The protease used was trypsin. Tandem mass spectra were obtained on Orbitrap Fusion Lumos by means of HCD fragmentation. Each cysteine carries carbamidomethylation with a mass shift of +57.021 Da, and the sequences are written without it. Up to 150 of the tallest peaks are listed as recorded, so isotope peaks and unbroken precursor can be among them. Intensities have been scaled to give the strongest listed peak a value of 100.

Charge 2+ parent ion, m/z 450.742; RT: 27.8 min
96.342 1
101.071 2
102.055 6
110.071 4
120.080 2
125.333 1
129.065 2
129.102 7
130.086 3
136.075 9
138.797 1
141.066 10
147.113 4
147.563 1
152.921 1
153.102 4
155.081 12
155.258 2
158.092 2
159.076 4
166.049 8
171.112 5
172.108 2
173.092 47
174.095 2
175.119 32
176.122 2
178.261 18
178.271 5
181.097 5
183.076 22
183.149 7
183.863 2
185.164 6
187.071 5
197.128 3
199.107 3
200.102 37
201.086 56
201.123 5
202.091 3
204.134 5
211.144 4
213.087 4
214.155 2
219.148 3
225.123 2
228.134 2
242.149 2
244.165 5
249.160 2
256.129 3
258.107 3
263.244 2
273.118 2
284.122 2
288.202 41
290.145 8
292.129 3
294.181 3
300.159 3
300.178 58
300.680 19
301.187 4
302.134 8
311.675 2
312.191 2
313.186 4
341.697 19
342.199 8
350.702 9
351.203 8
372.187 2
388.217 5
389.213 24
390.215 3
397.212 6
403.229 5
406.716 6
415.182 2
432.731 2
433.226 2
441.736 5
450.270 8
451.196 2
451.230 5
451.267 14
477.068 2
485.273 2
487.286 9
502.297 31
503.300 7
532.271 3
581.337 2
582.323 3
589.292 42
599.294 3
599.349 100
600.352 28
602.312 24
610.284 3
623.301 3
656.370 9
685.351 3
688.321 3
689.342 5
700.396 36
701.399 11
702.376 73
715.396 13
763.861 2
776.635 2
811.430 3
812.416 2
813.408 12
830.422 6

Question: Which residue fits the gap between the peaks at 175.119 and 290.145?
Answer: Here the gap is 115.026, a match for aspartate (D) with its residue mass of 115.027.

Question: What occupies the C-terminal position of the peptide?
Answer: R (arginine).

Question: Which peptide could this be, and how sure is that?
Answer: AETPLVDR 0.99

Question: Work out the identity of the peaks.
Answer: y5 599.349, y5++ 300.178, b2 201.086, a2 173.092, y6 700.396, y1 175.119, y4 502.297, y5 iso1 600.352, y3 389.213, b2-H2O 183.076, y5++ iso1 300.680, y6-H2O++ 341.697, y6 iso1 701.399, y6++ 350.702, b3 302.134, y6-H2O++ iso1 342.199, y2 290.145, y4 iso1 503.300, int PL-CO 183.149, imm. E 102.055, int TP-CO 171.112, int TP-H2O 181.097, prec-H2O++ 441.736, int PL 211.144, int TP 199.107, y5-NH3 582.323, y3 iso1 390.215, int TPL-H2O 294.181, y7-H2O 811.430, b2 iso1 202.091, y2-NH3 273.118, y5-H2O 581.337, y3-NH3 372.187, a2 iso1 174.095, y1-NH3 158.092, b3-H2O 284.122, y1 iso1 176.122, y7-NH3 812.416, int TPL 312.191, y4-NH3 485.273

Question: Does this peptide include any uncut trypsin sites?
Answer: Missed sites: 0.

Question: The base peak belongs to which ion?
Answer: m/z 599.349 corresponds to y5, i.e. the last 5 residues (PLVDR), charge 1+.